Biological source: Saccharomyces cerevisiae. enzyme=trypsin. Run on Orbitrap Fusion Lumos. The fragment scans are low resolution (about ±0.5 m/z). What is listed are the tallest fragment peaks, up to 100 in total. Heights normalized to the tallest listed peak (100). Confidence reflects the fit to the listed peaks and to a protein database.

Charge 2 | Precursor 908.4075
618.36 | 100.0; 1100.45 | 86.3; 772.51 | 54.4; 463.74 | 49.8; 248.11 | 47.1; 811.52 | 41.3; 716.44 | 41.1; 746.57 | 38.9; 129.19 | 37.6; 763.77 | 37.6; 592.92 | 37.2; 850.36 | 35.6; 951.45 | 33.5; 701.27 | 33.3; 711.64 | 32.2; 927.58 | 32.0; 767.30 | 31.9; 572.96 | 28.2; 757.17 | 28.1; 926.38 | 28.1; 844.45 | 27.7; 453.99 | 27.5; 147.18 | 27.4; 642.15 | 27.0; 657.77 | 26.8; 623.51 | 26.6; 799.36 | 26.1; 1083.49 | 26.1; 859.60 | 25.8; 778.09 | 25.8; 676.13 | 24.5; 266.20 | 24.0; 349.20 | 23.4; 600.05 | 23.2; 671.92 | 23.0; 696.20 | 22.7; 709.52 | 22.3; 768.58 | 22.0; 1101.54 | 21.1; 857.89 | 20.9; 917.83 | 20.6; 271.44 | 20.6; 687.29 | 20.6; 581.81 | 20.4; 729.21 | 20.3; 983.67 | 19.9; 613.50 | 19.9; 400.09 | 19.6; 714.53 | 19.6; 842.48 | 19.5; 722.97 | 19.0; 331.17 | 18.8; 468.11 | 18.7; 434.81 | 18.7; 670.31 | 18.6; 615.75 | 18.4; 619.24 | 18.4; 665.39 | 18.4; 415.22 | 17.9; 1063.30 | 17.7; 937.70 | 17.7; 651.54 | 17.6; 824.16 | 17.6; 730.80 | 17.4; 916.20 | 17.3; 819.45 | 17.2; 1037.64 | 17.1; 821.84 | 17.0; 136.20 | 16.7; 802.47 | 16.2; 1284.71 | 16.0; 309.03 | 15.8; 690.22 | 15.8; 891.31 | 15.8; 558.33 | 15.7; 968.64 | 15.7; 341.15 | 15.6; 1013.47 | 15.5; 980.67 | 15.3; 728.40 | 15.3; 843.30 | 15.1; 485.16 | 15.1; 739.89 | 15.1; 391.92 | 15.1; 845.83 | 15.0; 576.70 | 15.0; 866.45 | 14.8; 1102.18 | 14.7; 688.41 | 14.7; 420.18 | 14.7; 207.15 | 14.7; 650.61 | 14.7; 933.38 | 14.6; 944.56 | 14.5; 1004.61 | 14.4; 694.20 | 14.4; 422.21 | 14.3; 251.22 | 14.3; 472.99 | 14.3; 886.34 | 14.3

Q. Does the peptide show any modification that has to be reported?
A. Yes. Modification list: phosphorylation on T10.

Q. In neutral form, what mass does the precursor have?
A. A neutral mass of 1814.800 Da follows from (m/z − 1.00728) × 2.

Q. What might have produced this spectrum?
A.
1. SSPQDHDHLT[Phospho]PTATTK	confident

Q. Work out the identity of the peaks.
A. 248.11 is y2; 349.20 is y3; 420.18 is y4; 618.36 is y6; 799.36 is y7; 651.54 is y11^2+; 400.09 is b4; 767.30 is b7; 129.19 is y1-18; 331.17 is y3-18; 701.27 is y7-98; 951.45 is y9-98; 772.51 is y14-98^2+; 886.34 is b8-18; 1100.45 is b10-98; 147.18 is y1 or a2; 859.60 is precursor-98^2+; 619.24 is y6 iso1; 1101.54 is b10-98 iso1